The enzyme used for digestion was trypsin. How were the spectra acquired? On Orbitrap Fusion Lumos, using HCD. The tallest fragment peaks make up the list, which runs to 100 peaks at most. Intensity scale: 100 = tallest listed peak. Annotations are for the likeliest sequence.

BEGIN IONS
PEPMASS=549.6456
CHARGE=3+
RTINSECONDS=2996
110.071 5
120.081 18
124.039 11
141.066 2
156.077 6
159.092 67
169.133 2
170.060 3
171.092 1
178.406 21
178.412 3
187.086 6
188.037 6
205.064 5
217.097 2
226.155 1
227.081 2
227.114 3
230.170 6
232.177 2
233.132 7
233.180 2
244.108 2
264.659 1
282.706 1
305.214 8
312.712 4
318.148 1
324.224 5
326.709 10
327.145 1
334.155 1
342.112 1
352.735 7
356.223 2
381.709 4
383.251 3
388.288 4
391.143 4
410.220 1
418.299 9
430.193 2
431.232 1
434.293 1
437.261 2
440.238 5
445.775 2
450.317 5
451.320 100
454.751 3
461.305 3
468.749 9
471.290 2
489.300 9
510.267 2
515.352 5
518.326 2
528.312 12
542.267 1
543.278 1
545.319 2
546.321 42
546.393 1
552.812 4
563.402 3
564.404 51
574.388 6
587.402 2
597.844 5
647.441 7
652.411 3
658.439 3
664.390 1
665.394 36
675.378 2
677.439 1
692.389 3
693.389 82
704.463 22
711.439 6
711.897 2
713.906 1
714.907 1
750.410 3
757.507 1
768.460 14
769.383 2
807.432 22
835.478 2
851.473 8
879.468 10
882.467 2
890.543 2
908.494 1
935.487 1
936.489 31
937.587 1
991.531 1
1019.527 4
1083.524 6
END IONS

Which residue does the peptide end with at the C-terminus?
K = lysine.

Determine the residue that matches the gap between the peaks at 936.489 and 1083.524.
The distance between the peaks is 147.035, which fits the residue mass of methionine (M) with oxidation, 147.035.

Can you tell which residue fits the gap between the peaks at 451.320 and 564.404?
Delta = 113.084; match: leucine or isoleucine (L/I) (residue mass 113.084).

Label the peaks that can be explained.
* 451.320 = y1 +K[+304.2071]
* 564.404 = y2 +I
* 282.706 = y2^2
* 711.439 = y3 +M[+15.9949]
* 356.223 = y3^2
* 768.460 = y4 +G
* 489.300 = b2 +[+304.2071]-PS
* 546.321 = b3 +G
* 693.389 = b4 +F
* 879.468 = b5 +W
* 936.489 = b6 +G
* 1083.524 = b7 +M[+15.9949]
* 434.293 = y1-17
* 546.393 = y2-18
* 647.441 = y3-64
* 324.224 = y3-64^2
* 704.463 = y4-64
* 890.543 = y5-64
* 471.290 = b2-18
* 528.312 = b3-18
* 675.378 = b4-18
* 1019.527 = b7-64
* 461.305 = a2
* 518.326 = a3
* 665.394 = a4
* 851.473 = a5
* 908.494 = a6
* 205.064 = int. GM[+15.9949]
* 244.108 = int. WG
* 318.148 = int. GM[+15.9949]I
* 334.155 = int. FW
* 391.143 = int. WGM[+15.9949]
* 120.081 = Imm-F
* 159.092 = Imm-W
* 305.214 = whole tag

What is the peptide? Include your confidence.
[+304.2071]-PSGFWGM[+15.9949]IK[+304.2071]
Match confidence: high, 99%
Also possible: none close

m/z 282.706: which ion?
The m/z 282.706 peak is y2^2, meaning the last 2 residues (IK), charge 2+.